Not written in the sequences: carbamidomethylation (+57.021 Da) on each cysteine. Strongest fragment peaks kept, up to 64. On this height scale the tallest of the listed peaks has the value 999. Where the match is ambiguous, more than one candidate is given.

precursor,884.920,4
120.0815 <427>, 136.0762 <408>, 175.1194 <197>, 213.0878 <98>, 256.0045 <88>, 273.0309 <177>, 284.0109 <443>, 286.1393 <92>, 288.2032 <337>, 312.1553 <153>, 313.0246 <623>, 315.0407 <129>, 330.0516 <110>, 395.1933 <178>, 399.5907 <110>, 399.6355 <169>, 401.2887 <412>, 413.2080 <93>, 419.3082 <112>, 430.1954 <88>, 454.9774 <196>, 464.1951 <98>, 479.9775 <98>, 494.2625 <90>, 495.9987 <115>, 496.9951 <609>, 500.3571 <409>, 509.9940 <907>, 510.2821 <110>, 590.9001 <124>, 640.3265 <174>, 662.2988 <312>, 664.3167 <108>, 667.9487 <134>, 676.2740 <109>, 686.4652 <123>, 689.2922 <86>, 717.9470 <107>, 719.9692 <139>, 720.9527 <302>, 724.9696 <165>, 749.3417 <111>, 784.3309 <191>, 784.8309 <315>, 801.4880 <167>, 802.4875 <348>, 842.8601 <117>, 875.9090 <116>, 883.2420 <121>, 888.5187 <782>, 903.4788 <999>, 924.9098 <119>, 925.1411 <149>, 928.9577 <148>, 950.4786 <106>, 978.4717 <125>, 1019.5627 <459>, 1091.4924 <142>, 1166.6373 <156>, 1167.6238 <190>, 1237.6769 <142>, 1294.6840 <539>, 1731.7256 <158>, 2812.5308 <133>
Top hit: MFGQSISGGIDMDGN[Deamidated]GYPDVTVGAFMSDSVVLLR 65% / MFGQSISGGIDMDGNGYPDVTVGAFMSDSVVLLR at M+1 25%
Deamidation and a 13C precursor both add about 1 Da.
Species: Homo sapiens
Assignments for the first candidate: 120.0815: imm F; 136.0762: imm Y; 175.1194: y1; 213.0878: int PD; 286.1393: int GID; 288.2032: y2; 312.1553: int PDV; 401.2887: y3; 413.2080: int PDVT; 464.1951: b4; 500.3571: y4; 510.2821: y9++; 664.3167: b6; 686.4652: y6; 801.4880: y7; 888.5187: y8; 903.4788: y17++; 950.4786: a10; 978.4717: b10; 1019.5627: y9; 1166.6373: y10; 1237.6769: y11; 1294.6840: y12; 1731.7256: b17

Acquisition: The origin of the sample is Homo sapiens. Proteins were proteolysed with trypsin. Fragmentation type: HCD.